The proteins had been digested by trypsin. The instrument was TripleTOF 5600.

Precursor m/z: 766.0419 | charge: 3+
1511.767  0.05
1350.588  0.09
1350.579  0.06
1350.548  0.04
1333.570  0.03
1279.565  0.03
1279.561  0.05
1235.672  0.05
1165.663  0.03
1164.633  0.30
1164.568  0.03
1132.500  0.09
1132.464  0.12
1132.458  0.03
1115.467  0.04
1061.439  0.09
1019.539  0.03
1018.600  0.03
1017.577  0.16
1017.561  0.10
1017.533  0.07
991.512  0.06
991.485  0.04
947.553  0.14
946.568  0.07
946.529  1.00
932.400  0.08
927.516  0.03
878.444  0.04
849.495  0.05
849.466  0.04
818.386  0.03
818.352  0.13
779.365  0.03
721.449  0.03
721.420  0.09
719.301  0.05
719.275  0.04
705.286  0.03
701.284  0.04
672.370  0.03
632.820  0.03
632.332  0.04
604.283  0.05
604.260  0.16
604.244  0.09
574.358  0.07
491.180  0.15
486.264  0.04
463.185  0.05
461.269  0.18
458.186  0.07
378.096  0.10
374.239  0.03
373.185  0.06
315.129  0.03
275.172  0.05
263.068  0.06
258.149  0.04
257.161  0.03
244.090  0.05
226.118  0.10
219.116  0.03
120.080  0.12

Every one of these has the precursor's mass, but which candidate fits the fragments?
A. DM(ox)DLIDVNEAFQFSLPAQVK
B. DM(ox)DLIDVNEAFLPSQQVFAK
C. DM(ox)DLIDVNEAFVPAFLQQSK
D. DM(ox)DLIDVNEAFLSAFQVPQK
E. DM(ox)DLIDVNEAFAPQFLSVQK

Choice E, DM(ox)DLIDVNEAFAPQFLSVQK. Matches among the b and y ions: 15 for A, 14 for B, 14 for C, 15 for D and 22 for E.

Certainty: confident
Assignments: 120.080 -> immonium F | 226.118 -> internal-PQ | 257.161 -> y2-H2O | 258.149 -> y2-NH3 | 263.068 -> b2 | 275.172 -> y2 | 315.129 -> internal-NEA | 373.185 -> internal-PQF | 374.239 -> y3 | 378.096 -> b3 | 458.186 -> internal-DVNE | 461.269 -> y4 | 463.185 -> a4 | 491.180 -> b4 | 574.358 -> y5 | 604.260 -> b5 | 672.370 -> internal-PQFLSV | 701.284 -> b6-H2O | 719.301 -> b6 | 721.420 -> y6 | 818.352 -> b7 | 849.495 -> y7 | 932.400 -> b8 | 946.529 -> y8 | 1017.533 -> y18^2 | 1017.577 -> y9 | 1061.439 -> b9 | 1115.467 -> b10-NH3 | 1132.500 -> b10 | 1164.633 -> y10 | 1235.672 -> y11 | 1279.561 -> b11 | 1333.570 -> b12-NH3 | 1350.588 -> b12